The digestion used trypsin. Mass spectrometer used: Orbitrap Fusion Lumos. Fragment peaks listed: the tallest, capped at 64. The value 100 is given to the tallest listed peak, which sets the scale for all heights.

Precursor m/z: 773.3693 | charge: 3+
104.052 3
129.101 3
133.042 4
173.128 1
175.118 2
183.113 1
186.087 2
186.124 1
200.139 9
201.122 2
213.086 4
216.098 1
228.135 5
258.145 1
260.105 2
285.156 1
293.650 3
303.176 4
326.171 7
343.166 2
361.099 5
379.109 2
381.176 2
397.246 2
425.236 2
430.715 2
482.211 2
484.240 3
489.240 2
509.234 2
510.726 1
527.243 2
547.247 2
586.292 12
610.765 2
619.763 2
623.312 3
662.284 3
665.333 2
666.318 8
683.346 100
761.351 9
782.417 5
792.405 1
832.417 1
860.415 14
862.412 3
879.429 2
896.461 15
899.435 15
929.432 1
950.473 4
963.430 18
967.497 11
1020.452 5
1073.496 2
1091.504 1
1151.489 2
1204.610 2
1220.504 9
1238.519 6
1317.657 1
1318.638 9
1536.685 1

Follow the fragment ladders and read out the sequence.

The neutral mass calculated from the precursor m/z 773.3693 and charge 3+ is 2317.086 Da.

y series read C-terminus first; origin at water plus a proton (19.018):
y1 175.118: +156.100 = R
y2 303.176: +128.058 = Q
y? 489.240: +186.064 = maybe W, or A + D, or E + G; order not shown
y? 586.292: +97.052 = P
y? 683.346: +97.054 = P
y? 782.417: +99.071 = V
y? 896.461: +114.044 = N
y? 967.497: +71.036 = A
Remainder from the last y ion to MH+: 1350.60 = a stretch of undetermined residues

b-ion series, N-terminus onward, starting at 1.007 (a proton):
b2 258.145: +257.138 = maybe E + K, or R + T; order not shown
b? 547.247: +289.102 = a stretch of undetermined residues
b? 662.284: +115.037 = D
b? 761.351: +99.067 = V
b? 860.415: +99.064 = V
b? 1020.452: +160.037 = C(+57.02)
b? 1151.489: +131.037 = M
b? 1238.519: +87.030 = S
b? 1536.685: +298.166 = a stretch of undetermined residues

Joining the ladders at b 1238.519 and y 967.497: 113.08 = L/I

Result: [257.138][289.102]DVVC(cam)MSLANVPP[186.064]QR, incomplete where a mass is shown. Read L as L or I.

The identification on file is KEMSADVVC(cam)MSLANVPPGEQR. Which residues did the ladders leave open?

257.138 Da is KE, whose residues add up to 257.138.
289.102 Da is MSA, whose residues add up to 289.110.
186.064 Da is GE, whose residues add up to 186.064.
Calculated mass 2317.086 Da; observed 2317.086 Da.

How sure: near certain, 99%
What each peak is: 175.118 y1 | 303.176 y2 | 489.240 y4 | 586.292 y5 | 293.650 y5^2+ | 683.346 y6 | 782.417 y7 | 896.461 y8 | 967.497 y9 | 258.145 b2 | 547.247 b5 | 662.284 b6 | 761.351 b7 | 381.176 b7^2+ | 860.415 b8 | 430.715 b8^2+ | 1020.452 b9 | 510.726 b9^2+ | 1151.489 b10 | 1238.519 b11 | 619.763 b11^2+ | 1536.685 b14 | 665.333 y6-H2O | 666.318 y6-NH3 | 879.429 y8-NH3 | 950.473 y9-NH3 | 1220.504 b11-H2O | 610.765 b11-H2O^2+ | 832.417 a8 | 173.128 int SL-CO | 183.113 int SL-H2O | 186.087 int AN | 201.122 int SL | 260.105 int VC(cam) | 285.156 int ANV | 361.099 int C(cam)MS-H2O | 379.109 int C(cam)MS | 509.234 int PPGEQ | 104.052 immonium M | 133.042 immonium C(cam)